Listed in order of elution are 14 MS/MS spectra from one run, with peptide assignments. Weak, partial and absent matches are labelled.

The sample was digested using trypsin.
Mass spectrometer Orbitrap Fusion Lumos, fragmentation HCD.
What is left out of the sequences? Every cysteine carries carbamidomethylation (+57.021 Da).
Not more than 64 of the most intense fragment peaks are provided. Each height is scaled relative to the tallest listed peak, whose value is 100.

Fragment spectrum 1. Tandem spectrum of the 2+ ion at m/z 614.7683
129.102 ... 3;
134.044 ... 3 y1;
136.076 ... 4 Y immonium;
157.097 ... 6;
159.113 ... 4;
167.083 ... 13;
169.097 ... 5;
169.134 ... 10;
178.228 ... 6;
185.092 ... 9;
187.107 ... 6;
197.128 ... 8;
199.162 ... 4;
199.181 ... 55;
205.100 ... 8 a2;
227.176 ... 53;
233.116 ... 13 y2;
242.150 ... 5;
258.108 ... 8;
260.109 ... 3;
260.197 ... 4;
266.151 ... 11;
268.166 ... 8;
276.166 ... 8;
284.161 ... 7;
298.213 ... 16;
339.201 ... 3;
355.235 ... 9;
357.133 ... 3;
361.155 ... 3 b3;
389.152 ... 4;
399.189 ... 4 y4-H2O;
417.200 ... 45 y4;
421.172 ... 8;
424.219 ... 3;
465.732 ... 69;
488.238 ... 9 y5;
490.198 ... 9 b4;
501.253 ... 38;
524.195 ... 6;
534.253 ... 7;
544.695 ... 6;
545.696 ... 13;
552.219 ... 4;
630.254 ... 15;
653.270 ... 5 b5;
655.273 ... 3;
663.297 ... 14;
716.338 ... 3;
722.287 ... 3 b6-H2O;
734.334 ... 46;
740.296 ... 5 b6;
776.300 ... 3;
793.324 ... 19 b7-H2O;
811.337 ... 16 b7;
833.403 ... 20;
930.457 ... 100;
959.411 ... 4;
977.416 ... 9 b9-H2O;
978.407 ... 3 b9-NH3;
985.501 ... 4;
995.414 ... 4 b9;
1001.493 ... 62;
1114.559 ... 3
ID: TMQEYSAPSVD picked at isotope +1, probability 99%

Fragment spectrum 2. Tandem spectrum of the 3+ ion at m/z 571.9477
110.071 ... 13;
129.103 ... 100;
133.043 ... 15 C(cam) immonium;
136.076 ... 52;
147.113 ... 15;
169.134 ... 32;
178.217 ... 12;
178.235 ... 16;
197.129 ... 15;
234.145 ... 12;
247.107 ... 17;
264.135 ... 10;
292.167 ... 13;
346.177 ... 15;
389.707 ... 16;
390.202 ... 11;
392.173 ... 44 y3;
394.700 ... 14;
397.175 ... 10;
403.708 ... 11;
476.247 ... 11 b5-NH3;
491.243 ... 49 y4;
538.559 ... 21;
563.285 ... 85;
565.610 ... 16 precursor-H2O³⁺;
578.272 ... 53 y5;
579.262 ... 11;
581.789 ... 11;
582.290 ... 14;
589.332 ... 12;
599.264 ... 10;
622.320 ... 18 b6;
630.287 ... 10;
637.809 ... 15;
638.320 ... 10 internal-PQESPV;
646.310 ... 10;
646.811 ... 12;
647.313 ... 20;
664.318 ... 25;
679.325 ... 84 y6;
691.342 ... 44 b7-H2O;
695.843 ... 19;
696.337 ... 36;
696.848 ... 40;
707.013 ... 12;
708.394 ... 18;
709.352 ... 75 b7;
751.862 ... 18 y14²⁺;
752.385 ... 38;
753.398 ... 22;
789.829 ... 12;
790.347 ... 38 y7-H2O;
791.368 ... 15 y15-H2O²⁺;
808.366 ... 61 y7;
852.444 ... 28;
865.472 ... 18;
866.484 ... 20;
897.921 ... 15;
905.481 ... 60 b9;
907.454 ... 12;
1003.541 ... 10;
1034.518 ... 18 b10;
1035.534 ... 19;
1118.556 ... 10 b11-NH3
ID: LPGPQESPVETSVCGR picked at isotope +1, probability 99%

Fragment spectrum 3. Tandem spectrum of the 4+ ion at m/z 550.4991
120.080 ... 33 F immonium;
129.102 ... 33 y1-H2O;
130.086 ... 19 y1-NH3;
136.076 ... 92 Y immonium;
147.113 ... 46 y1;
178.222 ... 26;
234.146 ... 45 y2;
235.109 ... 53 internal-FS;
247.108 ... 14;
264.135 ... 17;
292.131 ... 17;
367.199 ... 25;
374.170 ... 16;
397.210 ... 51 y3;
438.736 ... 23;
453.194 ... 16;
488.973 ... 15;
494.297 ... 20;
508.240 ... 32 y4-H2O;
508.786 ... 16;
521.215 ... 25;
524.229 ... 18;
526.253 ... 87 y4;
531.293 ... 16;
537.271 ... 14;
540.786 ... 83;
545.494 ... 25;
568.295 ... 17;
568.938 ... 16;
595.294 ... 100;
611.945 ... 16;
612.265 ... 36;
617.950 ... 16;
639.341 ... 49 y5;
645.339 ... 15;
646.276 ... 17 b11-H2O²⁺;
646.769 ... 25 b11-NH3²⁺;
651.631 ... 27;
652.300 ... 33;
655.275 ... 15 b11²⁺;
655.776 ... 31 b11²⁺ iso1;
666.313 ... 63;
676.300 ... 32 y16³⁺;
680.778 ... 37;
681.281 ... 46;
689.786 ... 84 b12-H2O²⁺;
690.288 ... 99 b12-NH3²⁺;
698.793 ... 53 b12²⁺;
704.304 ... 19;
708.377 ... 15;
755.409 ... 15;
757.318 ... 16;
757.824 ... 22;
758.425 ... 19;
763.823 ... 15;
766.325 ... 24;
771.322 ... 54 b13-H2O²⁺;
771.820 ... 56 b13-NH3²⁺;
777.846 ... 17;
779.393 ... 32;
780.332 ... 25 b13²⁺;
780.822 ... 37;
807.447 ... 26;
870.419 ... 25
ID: GNSRFECSHFSSYLEYSK picked at isotope +1, probability 90%

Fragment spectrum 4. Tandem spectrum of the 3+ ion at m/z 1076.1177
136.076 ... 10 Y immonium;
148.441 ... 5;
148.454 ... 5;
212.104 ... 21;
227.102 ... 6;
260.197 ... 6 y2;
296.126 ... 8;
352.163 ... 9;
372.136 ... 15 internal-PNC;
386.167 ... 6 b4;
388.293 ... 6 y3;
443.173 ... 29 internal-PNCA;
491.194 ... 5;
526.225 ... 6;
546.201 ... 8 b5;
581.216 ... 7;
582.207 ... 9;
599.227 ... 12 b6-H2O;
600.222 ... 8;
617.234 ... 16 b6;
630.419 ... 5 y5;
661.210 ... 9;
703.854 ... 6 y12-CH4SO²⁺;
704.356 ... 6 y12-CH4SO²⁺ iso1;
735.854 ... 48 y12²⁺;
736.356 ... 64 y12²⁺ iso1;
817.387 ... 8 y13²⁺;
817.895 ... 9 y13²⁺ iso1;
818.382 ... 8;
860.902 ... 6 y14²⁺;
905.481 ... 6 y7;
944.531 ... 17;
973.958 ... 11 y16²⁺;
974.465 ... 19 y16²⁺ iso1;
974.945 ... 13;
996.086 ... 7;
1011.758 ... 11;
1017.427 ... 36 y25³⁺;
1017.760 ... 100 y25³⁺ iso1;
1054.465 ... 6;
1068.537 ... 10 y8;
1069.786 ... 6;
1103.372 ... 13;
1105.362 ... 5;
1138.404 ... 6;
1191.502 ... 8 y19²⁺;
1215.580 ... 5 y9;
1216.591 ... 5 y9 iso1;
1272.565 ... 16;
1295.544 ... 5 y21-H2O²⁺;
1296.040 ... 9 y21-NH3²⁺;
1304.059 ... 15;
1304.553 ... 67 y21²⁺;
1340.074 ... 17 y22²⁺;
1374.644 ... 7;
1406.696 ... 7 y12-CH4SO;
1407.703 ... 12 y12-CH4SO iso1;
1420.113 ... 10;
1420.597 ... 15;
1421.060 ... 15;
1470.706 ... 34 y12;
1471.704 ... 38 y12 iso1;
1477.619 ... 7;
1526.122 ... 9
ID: SSPNCAPECN(deam)CPESYPSAM(ox)YCDELKLK picked at isotope +2, probability 45%; alternatively SSPNCAPECNCPESYPSAM(ox)YCDELKLK picked at isotope +3, probability 40%
A deamidated peptide is hard to tell from a heavier isotope of the unmodified one.

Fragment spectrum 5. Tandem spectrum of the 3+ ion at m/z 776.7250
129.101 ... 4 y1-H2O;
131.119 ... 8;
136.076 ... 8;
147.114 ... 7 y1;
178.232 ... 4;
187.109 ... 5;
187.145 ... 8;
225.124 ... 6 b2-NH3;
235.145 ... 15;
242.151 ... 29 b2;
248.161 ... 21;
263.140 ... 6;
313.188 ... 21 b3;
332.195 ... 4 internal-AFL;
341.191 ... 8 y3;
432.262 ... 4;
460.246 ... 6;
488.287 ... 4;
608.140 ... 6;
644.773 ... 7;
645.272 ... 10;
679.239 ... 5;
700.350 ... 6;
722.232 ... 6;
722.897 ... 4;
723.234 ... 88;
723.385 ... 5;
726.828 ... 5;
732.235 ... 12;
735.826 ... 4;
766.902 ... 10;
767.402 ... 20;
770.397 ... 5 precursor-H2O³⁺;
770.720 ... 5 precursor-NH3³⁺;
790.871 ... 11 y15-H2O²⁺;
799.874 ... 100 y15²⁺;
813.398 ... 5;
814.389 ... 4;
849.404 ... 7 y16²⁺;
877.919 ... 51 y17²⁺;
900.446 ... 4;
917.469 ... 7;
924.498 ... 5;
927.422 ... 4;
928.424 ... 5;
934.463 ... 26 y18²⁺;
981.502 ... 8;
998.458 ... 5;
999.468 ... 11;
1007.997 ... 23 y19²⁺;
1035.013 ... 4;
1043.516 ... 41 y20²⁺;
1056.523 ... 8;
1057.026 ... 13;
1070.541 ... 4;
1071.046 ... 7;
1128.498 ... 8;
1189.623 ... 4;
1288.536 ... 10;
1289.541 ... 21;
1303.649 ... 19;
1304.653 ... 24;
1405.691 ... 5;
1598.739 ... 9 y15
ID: LQAFLGVPGEGQGCTSRLDGHK picked at isotope +1, probability 90%

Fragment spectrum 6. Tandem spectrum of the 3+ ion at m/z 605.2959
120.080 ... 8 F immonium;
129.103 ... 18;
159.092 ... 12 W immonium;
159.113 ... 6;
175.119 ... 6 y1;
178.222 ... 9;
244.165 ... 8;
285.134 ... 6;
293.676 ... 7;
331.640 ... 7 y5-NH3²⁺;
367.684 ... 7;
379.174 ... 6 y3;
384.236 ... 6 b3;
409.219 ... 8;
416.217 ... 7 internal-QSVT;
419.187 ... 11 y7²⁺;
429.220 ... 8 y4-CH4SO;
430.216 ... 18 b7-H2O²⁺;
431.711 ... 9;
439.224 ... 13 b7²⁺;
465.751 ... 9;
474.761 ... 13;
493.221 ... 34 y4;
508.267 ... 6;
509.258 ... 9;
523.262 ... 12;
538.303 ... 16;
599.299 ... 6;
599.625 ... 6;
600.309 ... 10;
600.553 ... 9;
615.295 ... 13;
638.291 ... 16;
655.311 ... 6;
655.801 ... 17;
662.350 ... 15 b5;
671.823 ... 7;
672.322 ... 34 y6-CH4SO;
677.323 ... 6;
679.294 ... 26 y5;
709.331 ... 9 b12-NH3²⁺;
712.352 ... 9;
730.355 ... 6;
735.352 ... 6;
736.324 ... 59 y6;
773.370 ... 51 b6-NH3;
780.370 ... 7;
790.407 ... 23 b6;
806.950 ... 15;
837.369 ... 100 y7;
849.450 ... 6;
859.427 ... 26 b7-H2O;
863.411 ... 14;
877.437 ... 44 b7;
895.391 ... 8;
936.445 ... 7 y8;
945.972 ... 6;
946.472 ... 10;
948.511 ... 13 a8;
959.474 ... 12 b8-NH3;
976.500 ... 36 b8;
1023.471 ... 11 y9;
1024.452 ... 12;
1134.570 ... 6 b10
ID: INRFMQSVTGWNM(ox)GR picked at isotope +1, probability 99%

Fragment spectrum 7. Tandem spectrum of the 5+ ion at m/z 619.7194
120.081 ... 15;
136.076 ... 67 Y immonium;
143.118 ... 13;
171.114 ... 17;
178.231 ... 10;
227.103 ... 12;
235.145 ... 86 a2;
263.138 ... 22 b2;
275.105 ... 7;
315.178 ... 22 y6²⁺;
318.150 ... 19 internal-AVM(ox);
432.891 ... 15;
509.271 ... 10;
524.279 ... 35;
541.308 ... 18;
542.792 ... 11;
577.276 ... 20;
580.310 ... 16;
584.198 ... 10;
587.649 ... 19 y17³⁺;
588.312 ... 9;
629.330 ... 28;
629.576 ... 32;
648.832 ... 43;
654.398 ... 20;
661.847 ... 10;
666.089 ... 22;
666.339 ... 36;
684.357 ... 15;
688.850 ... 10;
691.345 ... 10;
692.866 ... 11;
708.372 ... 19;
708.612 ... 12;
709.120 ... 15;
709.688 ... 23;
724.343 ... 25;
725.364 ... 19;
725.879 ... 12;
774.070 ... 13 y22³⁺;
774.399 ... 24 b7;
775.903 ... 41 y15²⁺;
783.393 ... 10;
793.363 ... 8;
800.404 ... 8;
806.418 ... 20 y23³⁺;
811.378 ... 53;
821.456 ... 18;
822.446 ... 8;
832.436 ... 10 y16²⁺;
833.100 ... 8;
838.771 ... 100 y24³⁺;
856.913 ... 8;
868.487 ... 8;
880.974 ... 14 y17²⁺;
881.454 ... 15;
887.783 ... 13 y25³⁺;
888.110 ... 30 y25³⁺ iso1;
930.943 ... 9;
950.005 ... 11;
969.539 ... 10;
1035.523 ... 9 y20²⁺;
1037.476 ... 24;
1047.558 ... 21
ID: YVAVM(ox)PPHIGDHPLTGAYTVTLDGRGPSR picked at isotope +1, probability 90%

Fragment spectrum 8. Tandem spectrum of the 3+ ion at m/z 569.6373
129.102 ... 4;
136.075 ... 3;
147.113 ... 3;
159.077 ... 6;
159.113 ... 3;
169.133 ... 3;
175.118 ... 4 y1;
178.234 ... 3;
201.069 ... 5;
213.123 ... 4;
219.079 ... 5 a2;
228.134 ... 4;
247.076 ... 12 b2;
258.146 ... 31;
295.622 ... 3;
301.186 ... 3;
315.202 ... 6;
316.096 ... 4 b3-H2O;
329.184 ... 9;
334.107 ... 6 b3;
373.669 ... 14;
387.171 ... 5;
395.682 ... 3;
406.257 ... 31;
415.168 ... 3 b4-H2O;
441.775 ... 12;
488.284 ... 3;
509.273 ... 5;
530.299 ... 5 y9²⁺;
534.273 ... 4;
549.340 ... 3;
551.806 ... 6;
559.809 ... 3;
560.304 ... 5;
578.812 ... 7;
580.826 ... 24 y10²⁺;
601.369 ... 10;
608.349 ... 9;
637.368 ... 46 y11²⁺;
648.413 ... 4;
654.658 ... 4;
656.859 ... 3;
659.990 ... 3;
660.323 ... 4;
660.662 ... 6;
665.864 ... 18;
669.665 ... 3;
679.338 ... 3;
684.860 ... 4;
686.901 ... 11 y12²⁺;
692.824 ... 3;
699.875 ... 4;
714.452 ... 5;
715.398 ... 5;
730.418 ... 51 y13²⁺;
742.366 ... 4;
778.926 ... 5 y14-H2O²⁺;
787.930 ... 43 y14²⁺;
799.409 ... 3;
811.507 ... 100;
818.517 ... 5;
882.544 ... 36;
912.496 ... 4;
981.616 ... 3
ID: MDSVITALSRDTIQR picked at isotope +1, probability 99%

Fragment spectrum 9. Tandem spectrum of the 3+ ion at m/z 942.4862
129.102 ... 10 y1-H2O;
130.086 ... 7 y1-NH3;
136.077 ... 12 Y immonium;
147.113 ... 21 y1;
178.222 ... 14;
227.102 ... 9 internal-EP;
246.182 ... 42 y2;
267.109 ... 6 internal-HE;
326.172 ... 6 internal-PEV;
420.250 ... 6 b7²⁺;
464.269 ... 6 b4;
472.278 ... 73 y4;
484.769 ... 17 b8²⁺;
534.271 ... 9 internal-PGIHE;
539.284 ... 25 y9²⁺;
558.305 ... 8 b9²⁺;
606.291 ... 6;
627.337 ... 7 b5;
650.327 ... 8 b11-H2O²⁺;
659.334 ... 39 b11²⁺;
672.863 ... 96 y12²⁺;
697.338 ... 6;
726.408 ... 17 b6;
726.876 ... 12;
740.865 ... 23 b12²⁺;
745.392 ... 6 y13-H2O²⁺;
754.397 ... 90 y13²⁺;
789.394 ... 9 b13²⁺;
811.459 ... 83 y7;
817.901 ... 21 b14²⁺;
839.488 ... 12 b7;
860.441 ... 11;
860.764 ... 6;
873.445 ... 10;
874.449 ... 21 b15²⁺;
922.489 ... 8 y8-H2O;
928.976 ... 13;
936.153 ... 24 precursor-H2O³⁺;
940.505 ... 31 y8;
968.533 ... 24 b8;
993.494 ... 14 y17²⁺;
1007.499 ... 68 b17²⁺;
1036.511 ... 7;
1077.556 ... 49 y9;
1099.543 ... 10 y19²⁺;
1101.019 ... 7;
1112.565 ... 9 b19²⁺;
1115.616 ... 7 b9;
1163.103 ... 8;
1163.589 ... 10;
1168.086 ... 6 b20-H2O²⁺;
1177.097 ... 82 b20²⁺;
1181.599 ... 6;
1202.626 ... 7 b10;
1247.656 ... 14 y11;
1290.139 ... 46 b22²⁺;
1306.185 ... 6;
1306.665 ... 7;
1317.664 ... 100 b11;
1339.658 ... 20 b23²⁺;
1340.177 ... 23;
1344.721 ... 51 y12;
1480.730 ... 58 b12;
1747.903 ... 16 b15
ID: GRHLYVLEFSDYPGIHEPLEPEVK picked at isotope +1, probability 99%

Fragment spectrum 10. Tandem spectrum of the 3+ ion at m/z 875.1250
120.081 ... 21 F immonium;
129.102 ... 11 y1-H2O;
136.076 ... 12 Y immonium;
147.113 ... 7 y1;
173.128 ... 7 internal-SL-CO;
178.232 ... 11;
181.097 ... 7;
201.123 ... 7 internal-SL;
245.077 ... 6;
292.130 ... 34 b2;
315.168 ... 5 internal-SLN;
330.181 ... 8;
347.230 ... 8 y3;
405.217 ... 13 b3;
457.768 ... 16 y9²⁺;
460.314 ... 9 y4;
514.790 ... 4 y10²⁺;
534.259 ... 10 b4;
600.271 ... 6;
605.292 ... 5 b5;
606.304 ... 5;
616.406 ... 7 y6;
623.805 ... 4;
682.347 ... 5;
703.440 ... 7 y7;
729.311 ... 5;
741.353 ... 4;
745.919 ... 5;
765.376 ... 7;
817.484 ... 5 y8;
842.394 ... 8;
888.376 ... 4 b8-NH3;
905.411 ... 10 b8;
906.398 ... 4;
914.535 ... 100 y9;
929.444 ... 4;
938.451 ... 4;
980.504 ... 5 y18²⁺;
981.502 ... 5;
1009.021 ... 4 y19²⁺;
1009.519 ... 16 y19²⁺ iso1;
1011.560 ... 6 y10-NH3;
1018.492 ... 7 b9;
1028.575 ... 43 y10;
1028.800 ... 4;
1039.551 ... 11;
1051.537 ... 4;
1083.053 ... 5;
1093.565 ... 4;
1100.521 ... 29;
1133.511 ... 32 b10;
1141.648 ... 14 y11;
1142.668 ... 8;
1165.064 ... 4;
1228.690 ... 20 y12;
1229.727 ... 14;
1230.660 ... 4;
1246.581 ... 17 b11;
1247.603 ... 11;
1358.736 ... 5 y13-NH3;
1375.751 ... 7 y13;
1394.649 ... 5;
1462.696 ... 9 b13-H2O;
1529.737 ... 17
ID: YQIEAGNELDLFSLNPNSGVLSLK picked at isotope +2, probability 99%

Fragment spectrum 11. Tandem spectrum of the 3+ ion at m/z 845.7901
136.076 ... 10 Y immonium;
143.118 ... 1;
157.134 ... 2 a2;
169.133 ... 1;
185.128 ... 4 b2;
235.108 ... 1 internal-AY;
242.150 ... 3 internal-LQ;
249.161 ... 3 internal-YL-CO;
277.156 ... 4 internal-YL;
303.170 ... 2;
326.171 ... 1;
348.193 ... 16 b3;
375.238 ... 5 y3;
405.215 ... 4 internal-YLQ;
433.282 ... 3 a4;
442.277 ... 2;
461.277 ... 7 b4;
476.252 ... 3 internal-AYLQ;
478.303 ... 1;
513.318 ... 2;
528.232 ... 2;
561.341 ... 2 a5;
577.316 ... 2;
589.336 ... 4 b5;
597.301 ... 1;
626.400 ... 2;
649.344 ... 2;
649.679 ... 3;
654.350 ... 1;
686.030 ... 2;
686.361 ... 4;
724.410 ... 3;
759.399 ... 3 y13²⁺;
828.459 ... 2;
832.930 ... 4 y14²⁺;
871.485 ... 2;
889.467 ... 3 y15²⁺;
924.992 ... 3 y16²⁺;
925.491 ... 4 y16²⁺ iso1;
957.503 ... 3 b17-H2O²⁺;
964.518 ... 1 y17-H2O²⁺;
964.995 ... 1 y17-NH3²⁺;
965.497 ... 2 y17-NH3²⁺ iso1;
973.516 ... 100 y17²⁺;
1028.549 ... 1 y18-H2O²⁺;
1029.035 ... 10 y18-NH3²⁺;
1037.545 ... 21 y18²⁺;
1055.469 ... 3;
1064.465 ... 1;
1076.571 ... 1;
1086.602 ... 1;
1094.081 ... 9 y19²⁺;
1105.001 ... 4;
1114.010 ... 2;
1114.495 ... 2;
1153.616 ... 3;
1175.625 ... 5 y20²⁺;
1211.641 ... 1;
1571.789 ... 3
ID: LAYLQPALFCGLGELRELDLSR picked at isotope +1, probability 90%

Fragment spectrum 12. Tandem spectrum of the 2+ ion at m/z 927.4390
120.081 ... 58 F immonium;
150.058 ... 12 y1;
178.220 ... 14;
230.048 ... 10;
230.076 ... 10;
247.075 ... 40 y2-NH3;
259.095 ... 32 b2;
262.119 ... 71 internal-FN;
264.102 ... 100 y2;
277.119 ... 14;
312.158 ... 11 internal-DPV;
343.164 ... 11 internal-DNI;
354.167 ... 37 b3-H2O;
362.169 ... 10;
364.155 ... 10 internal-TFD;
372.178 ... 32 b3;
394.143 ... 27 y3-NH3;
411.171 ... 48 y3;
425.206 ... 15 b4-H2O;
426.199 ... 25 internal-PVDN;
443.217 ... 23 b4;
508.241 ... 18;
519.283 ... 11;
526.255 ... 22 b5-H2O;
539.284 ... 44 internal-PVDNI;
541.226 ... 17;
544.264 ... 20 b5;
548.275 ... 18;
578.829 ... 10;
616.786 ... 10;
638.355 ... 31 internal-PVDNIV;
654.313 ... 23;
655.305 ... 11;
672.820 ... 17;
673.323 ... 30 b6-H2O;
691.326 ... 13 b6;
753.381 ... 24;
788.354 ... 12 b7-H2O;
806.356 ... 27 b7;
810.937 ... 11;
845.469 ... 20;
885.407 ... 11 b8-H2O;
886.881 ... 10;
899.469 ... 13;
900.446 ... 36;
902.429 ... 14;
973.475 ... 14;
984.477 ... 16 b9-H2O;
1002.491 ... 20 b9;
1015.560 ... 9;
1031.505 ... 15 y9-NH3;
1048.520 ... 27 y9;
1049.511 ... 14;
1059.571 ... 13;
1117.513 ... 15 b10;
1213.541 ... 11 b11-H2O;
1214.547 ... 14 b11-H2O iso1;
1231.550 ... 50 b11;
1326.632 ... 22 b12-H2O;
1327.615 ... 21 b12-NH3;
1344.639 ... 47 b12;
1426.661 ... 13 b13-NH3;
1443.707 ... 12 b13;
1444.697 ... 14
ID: EELATFDPVDNIVFNM, probability 99%

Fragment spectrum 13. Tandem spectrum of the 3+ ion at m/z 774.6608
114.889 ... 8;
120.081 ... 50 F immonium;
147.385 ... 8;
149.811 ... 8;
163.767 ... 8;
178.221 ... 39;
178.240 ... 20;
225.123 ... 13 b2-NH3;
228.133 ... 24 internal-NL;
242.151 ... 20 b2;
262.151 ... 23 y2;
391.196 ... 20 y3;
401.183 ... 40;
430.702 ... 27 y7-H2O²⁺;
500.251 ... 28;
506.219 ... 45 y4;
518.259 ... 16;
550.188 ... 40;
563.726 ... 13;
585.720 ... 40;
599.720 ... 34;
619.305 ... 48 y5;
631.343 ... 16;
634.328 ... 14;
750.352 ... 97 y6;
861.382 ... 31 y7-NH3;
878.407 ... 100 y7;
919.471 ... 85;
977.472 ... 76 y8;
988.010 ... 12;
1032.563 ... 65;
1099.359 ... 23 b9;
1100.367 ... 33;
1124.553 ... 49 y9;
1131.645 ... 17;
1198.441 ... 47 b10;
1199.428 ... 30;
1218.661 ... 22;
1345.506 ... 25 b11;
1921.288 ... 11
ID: LQGM(ox)ENLEDVFVQMLDESR, carrying an iron(III) ion in place of three protons (+52.911 Da) at an undetermined site, probability 90%

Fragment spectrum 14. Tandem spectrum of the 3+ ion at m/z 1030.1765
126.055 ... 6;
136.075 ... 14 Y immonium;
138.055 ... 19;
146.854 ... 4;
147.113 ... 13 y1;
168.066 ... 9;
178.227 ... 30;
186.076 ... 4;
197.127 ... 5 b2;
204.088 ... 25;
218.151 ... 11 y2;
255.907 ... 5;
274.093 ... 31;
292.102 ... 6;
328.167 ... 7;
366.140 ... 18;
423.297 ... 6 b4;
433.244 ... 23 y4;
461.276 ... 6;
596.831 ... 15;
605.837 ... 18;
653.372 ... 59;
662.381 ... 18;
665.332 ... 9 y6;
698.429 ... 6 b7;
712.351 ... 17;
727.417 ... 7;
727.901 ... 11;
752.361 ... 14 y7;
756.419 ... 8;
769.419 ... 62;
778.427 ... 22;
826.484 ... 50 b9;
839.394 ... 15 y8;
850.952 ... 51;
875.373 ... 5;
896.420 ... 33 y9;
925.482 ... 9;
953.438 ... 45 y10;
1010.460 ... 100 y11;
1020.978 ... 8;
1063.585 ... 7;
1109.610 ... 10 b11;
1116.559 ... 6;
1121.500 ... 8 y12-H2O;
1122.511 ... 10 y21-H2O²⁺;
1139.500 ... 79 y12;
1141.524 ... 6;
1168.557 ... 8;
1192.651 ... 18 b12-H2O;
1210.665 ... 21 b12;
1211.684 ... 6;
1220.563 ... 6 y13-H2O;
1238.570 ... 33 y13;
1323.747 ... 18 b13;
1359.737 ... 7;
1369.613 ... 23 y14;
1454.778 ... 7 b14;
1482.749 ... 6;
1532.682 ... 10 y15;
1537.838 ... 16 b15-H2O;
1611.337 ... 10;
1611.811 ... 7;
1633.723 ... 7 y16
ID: VPLIGFAGAPWTLMTYMVEGGGSSTMSQAK picked at isotope +1, probability 98%